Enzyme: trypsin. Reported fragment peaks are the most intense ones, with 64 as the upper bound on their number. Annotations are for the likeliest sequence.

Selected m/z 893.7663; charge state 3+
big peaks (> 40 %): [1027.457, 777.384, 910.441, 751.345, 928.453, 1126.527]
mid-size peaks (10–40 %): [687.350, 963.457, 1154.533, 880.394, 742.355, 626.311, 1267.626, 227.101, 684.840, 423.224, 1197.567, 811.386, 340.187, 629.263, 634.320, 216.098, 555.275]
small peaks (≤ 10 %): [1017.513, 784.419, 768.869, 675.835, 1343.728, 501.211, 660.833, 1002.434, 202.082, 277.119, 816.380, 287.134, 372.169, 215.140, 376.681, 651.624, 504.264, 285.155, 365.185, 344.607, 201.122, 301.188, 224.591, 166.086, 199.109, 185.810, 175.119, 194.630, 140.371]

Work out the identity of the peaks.
199.11 -> int. PE-CO, 201.12 -> y2-NH3, 215.14 -> int. IT, 216.10 -> int. TN, 227.10 -> int. PE, 277.12 -> int. FE, 285.16 -> int. NAV, 287.13 -> int. TNA, 301.19 -> y3-CH4SO, 340.19 -> int. PEI, 365.19 -> y3, 372.17 -> b3, 501.21 -> b4, 555.28 -> int. PEITN, 626.31 -> int. PEITNA, 629.26 -> b5, 634.32 -> b11++, 675.84 -> b12-H2O++, 684.84 -> b12++, 687.35 -> y7-CH4SO, 742.36 -> b6, 751.35 -> y7, 768.87 -> b14-NH3++, 777.38 -> b14++, 811.39 -> b7-H2O, 880.39 -> y8, 910.44 -> b8-H2O, 928.45 -> b8, 963.46 -> y9-CH4SO, 1017.51 -> y19-NH3++, 1027.46 -> y9, 1126.53 -> y10, 1154.53 -> b10, 1197.57 -> y11, 1267.63 -> b11

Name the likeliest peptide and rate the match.
AYHEQLSVPEITNAVFEPASMM[Oxidation]AK (90%) / AYHEQLSVPEITNAVFEPASM[Oxidation]MAK (5%)
The peaks do not settle the modification site.